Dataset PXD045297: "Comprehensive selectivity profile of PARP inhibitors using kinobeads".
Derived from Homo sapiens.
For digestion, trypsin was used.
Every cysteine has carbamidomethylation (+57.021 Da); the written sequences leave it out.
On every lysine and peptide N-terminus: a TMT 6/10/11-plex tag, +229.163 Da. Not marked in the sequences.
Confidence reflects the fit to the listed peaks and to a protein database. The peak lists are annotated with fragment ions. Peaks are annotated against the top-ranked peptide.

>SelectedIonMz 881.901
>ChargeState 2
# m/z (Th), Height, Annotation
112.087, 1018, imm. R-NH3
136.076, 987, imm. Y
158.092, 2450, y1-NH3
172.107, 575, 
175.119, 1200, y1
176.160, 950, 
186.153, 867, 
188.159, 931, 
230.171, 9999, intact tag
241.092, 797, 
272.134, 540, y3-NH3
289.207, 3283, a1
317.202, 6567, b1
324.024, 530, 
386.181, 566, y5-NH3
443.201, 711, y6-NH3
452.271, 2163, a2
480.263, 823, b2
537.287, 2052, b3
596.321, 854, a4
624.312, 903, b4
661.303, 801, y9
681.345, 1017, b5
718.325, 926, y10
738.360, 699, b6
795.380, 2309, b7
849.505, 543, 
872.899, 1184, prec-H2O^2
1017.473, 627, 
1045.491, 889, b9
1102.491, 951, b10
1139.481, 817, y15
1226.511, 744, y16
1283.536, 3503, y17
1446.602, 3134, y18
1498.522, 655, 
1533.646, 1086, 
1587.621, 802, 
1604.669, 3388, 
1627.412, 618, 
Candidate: SYGSGGGSYGSGGGGGGGR
Reliability: 99%
Molecular formula: C68[13C]4H108N23[15N]O28
Calculated monoisotopic mass: 1761.7869 Da
Backbone bonds with an ion: 10 of 18
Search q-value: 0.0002
Taxon: Homo sapiens
Precursor neutral mass: 1761.787 Da
Order not fixed by the main ion series: S8-Y9, S11-G18